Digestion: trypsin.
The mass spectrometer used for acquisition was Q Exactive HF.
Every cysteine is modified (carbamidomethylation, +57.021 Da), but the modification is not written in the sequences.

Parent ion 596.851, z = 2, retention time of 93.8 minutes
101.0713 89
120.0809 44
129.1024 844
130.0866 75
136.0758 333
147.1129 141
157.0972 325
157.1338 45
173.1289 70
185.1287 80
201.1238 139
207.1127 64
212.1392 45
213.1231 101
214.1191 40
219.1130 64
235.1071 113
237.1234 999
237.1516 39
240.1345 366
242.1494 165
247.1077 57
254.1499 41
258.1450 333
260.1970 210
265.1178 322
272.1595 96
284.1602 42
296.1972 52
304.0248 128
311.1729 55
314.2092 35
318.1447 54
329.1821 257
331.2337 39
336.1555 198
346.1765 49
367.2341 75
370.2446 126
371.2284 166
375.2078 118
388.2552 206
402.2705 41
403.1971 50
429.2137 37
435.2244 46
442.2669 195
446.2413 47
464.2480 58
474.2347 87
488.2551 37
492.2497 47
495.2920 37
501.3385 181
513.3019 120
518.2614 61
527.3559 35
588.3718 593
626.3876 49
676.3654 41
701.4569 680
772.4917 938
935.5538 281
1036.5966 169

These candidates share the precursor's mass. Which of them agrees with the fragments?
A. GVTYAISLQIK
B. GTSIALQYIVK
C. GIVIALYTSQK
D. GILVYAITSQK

A (GVTYAISLQIK).

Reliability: 0.99
Ion assignments: 101.07 imm Q, 129.10 a2+, 130.09 y1-NH3+, 136.08 imm Y, 147.11 y1+, 157.10 b2+, 157.13 int AI-CO, 173.13 int VT-CO, 185.13 int AI, 201.12 int VT, 207.11 int YA-CO, 235.11 int YA, 237.12 int TY-CO, 240.13 b3-H2O+, 242.15 int LQ, 247.11 int TY-H2O, 254.15 int AIS-H2O, 258.15 b3+, 260.20 y2+, 265.12 int TY, 272.16 int AIS, 296.20 int ISL-H2O, 311.17 int SLQ-H2O, 314.21 int ISL, 318.14 int TYA-H2O, 329.18 int SLQ, 336.16 int TYA, 370.24 y3-H2O+, 371.23 y3-NH3+, 388.26 y3+, 403.20 b4-H2O+, 435.22 int VTYA, 442.27 int ISLQ, 464.25 a5+, 474.23 b5-H2O+, 492.25 b5+, 501.34 y4+, 588.37 y5+, 701.46 y6+, 772.49 y7+, 935.55 y8+, 1036.60 y9+